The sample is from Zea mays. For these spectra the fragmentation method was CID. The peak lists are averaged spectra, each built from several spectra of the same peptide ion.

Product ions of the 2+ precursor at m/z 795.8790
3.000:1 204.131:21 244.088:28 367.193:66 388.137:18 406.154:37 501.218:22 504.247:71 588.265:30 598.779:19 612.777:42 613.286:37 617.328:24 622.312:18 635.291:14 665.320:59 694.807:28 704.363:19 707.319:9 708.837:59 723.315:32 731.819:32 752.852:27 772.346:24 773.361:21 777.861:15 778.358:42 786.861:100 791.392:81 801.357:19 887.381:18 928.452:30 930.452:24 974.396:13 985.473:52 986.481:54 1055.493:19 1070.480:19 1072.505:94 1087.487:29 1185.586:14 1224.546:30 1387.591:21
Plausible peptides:
#1 SSSSGLSGHSSLHYGK (confidence 0.99)
Theoretical neutral mass: 1589.7434 Da
Order not shown by the fragments: S4-G5, G15-K16
What each peak is: y2 at 204.131; b3-H2O at 244.088; y3 at 367.193; b5-H2O at 388.137; b5 at 406.154; b6-H2O at 501.218; y4 at 504.247; b13++ at 612.777; b13++ iso1 at 613.286; y5 at 617.328; y13++ at 665.320; y6 at 704.363; y14++ at 708.837; parent-H2O++ at 786.861; y7 at 791.392; b10 at 887.381; y8 at 928.452; b11 at 974.396; y9 at 985.473; y9 iso1 at 986.481; y10 at 1072.505; b12 at 1087.487; y11 at 1185.586; b13 at 1224.546